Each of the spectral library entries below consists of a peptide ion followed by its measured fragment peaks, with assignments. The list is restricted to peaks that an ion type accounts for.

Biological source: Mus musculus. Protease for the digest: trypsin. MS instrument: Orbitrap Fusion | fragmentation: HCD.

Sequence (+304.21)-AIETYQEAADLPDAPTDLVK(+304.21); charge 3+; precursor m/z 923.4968
[101.071, 68] <imm(Q)>, [136.076, 576] <imm(Y)>,
[199.108, 75] <int. PT>, [213.087, 310] <int. PD>,
[258.109, 388] <int. QE>, [284.125, 270] <int. PDA>,
[292.130, 214] <int. YQ>, [305.215, 139] <whole tag>,
[314.136, 190] <int. PTD>, [326.172, 63] <int. DLP>,
[329.146, 80] <int. QEA>, [376.253, 250] <b1>,
[385.172, 81] <int. DAPT>, [421.174, 78] <int. YQE>,
[427.221, 157] <int. PTDL>, [451.322, 904] <y1>,
[488.805, 166] <y6 2+>, [489.338, 314] <b2>,
[550.390, 524] <y2>, [618.380, 543] <b3>,
[630.364, 69] <y9 2+>, [663.474, 344] <y3>,
[701.418, 319] <b4-H2O>, [719.428, 999] <b4>,
[778.502, 207] <y4>, [854.498, 96] <a5>,
[864.482, 170] <b5-H2O>, [879.548, 105] <y5>,
[882.492, 563] <b5>, [976.603, 706] <y6>,
[982.556, 66] <a6>, [1010.549, 371] <b6>,
[1047.640, 177] <y7>, [1139.595, 157] <b7>,
[1210.624, 88] <b8>, [1259.719, 618] <y9>,
[1281.670, 81] <b9>, [1396.694, 321] <b10>,
[1509.792, 73] <b11>
Estimated confidence: firm

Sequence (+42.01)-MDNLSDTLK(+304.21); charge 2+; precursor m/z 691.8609
[104.053, 47] <imm(M)>, [146.064, 129] <a1>,
[174.059, 380] <b1>, [200.140, 57] <int. NL-CO>,
[202.082, 105] <int. DN-CO>, [228.135, 65] <int. NL>,
[230.077, 393] <int. DN>, [289.086, 184] <b2>,
[305.215, 140] <whole tag>, [343.163, 47] <int. DNL>,
[375.134, 119] <a3>, [403.129, 323] <b3>,
[451.322, 999] <y1>, [516.214, 189] <b4>,
[564.406, 366] <y2>, [665.454, 215] <y3>,
[780.480, 224] <y4>, [849.507, 82] <y5-H2O>,
[867.512, 390] <y5>
Estimated confidence: firm

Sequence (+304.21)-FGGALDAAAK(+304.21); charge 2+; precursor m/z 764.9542
[120.081, 105] <imm(F)>, [186.087, 91] <int. GGA>,
[305.215, 633] <whole tag>, [424.289, 193] <a1>,
[451.321, 999] <y1>, [452.285, 404] <b1>,
[522.360, 408] <y2>, [566.326, 186] <b3>,
[593.397, 249] <y3>, [609.369, 131] <a4>,
[637.366, 290] <b4>, [664.434, 576] <y4>,
[750.447, 200] <b5>, [865.477, 625] <b6>,
[936.515, 323] <b7>, [1007.551, 266] <b8>,
[1077.626, 291] <y9>
Estimated confidence: firm